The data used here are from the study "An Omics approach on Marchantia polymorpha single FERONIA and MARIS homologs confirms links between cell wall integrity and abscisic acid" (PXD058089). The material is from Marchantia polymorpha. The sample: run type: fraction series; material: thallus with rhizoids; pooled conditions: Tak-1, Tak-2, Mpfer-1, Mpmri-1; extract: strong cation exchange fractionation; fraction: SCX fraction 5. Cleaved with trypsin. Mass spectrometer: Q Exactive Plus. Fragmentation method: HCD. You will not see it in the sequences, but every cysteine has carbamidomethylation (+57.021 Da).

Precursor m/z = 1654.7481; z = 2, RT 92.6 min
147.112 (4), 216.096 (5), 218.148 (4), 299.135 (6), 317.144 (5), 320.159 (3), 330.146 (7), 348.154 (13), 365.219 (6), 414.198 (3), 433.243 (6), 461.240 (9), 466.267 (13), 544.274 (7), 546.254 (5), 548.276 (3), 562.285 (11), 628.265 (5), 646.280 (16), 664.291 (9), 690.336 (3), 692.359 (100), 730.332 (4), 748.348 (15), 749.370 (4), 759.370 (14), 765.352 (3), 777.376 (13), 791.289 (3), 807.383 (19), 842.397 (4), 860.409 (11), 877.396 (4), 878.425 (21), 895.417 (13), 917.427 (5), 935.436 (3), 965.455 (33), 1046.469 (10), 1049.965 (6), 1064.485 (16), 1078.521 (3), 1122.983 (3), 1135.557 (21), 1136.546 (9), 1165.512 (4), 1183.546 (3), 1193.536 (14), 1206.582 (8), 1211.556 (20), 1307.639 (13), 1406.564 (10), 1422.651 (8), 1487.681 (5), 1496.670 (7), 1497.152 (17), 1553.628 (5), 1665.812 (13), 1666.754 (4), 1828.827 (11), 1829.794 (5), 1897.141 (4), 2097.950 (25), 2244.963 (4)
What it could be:
1. SGATPSYLTGEFPGDYGWDTAGLSADPETFAK (0.99)
Chemical formula: C149H210N34O52; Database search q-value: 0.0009
Fragment annotation: y1 = 147.112 | y2 = 218.148 | y3 = 365.219 | y4 = 466.267 | y6 = 692.359 | y7 = 807.383 | y9 = 965.455 | y10 = 1078.521 | y11 = 1135.557 | y12 = 1206.582 | y13 = 1307.639 | y14 = 1422.651 | y17 = 1828.827 | y20 = 2097.950 | y28^2 = 1496.670 | b3 = 216.096 | b4 = 317.144 | b5 = 414.198 | b7 = 664.291 | b8 = 777.376 | b9 = 878.425 | b10 = 935.436 | b11 = 1064.485 | b12 = 1211.556 | y28-H2O^2 = 1487.681 | b4-H2O = 299.135 | b7-H2O = 646.280 | b8-H2O = 759.370 | b9-H2O = 860.409 | b10-H2O = 917.427 | b11-H2O = 1046.469 | b12-H2O = 1193.536 | internal-TFA = 320.159 | internal-PSY-H2O = 330.146 | internal-PSY = 348.154 | internal-PSYL = 461.240 | internal-PETFA = 546.254 | internal-PSYLT = 562.285